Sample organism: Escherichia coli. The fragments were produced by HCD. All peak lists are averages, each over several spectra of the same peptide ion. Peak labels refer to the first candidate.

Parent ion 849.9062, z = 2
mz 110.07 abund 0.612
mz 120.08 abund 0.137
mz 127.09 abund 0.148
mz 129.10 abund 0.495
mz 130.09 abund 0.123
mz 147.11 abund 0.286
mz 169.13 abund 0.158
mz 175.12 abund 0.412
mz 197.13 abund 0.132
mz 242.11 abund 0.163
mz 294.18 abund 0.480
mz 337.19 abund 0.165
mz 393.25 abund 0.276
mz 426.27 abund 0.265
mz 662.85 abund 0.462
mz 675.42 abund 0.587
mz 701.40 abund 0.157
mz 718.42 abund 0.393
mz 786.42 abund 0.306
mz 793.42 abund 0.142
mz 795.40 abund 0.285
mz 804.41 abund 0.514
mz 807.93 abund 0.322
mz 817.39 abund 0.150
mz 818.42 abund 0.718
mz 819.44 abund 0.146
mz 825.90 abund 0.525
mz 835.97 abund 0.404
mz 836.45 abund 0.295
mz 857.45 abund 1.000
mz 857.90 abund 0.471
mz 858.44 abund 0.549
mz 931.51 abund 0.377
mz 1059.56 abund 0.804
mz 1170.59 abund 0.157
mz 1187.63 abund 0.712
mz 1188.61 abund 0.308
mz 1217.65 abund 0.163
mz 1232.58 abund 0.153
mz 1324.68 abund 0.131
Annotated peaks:
175.12	y1
818.42	y7
931.51	y8
1059.56	y9
1187.63	y10
1324.68	y11
662.85	y11²⁺
1170.59	y10-NH3
110.07	imm H
Leading candidate: EM[Carbamyl]AHQQIGMEVLNR
Assignment confidence: good, 90%
PTMs: carbamylation on M2 | Chemical formula: C69H115N23O23S2 | Calculated mass: 1697.7978 Da | From protein: Translation initiation factor IF-3 (infC, P0A707) | Protein's organism: Escherichia coli | Order not fixed by the main ion series: E1-A3, G8-N13